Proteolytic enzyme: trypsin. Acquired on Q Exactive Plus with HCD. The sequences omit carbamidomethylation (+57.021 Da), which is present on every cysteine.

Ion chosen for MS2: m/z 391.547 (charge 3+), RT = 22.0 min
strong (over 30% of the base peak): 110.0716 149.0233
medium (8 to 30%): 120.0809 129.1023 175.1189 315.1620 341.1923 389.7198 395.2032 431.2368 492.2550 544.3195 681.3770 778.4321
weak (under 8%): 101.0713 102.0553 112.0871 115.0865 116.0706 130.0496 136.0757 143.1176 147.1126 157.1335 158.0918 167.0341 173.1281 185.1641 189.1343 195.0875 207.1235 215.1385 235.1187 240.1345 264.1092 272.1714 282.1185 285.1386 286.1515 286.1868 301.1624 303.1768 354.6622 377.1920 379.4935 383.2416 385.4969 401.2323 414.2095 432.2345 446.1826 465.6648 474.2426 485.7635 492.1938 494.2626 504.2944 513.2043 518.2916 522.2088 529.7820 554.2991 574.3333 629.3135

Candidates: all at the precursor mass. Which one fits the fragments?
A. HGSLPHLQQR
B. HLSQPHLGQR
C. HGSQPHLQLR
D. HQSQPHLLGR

A, which is HGSLPHLQQR. The number of matched b and y ions is 15 for A, 3 for B, 4 for C and 2 for D.

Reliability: very strong
Fragment annotation: 110.0716 (immonium H), 544.3195 (y4+), 175.1189 (y1+), 395.2032 (b4+), 389.7198 (y6++), 431.2368 (y3+), 681.3770 (y5+), 315.1620 (b6++), 778.4321 (y6+), 341.1923 (y5++), 492.2550 (b5+), 235.1187 (internal-PH), 195.0875 (b2+), 282.1185 (b3+), 377.1920 (b4-H2O+), 101.0713 (immonium Q), 303.1768 (y2+), 286.1515 (y2-NH3+), 474.2426 (b5-H2O+), 112.0871 (immonium R-NH3), 158.0918 (y1-NH3+), 264.1092 (b3-H2O+), 518.2916 (y9++), 207.1235 (internal-PH-CO), 629.3135 (b6+), 414.2095 (y3-NH3+)